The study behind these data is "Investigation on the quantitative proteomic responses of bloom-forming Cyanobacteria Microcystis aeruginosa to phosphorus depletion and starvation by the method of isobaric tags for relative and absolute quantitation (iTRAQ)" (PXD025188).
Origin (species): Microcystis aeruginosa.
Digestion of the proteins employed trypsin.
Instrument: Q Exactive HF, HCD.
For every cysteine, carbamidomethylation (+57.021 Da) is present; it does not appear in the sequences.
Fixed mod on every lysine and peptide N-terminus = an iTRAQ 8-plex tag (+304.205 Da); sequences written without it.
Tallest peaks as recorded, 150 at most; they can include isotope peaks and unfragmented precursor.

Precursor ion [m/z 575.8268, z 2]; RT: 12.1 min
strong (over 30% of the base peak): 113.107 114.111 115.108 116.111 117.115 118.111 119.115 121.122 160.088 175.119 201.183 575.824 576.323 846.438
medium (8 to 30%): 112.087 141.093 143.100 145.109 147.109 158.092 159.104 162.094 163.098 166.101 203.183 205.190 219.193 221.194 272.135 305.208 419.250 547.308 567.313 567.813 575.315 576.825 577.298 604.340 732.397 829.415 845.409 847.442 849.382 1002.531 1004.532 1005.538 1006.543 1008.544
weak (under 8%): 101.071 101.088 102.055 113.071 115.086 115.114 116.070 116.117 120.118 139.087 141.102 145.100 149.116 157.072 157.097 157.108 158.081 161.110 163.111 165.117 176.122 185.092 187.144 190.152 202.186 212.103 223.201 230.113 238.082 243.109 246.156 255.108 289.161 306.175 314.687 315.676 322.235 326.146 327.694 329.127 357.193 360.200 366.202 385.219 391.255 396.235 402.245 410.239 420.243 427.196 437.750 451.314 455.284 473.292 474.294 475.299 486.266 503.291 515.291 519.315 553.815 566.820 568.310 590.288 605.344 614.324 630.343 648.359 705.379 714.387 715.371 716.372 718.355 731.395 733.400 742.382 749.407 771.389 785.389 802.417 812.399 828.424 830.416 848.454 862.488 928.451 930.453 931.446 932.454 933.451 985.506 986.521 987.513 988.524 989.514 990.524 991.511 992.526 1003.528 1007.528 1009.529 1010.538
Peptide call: NQTTLNR [99%]
Modifications: only the fixed ones
Elemental formula: C40[13C]7H83N16[15N]O16
Precursor mass error: -1.6 ppm
Source protein: Uncharacterized protein (MAE_35010, B0JMN8)
Species: Microcystis aeruginosa
Explained peaks: 101.07 imm. Q, 112.09 imm. R-NH3, 113.11 reporter ion, 114.11 reporter ion, 115.11 reporter ion, 115.11 reporter ion, 116.11 reporter ion, 116.12 reporter ion, 117.12 reporter ion, 118.11 reporter ion, 119.12 reporter ion, 120.12 reporter ion, 121.12 reporter ion, 157.11 y1-H2O, 158.09 y1-NH3, 175.12 y1, 176.12 y1 M+1, 272.14 y2-NH3, 289.16 y2, 385.22 y3-NH3, 391.26 a1, 402.25 y3, 419.25 b1, 486.27 y4-NH3, 503.29 y4, 519.32 a2, 547.31 b2, 566.82 precursor-H2O 2+, 567.31 precursor-NH3 2+, 567.81 precursor-NH3 2+ M+1, 568.31 precursor-NH3 2+ M+2, 575.82 precursor 2+, 576.32 precursor 2+ M+1, 576.83 precursor 2+ M+2, 604.34 y5, 605.34 y5 M+1, 630.34 b3-H2O, 648.36 b3, 714.39 y6-H2O, 715.37 y6-NH3, 716.37 y6-NH3 M+1, 731.40 b4-H2O, 732.40 y6, 733.40 y6 M+1, 749.41 b4, 862.49 b5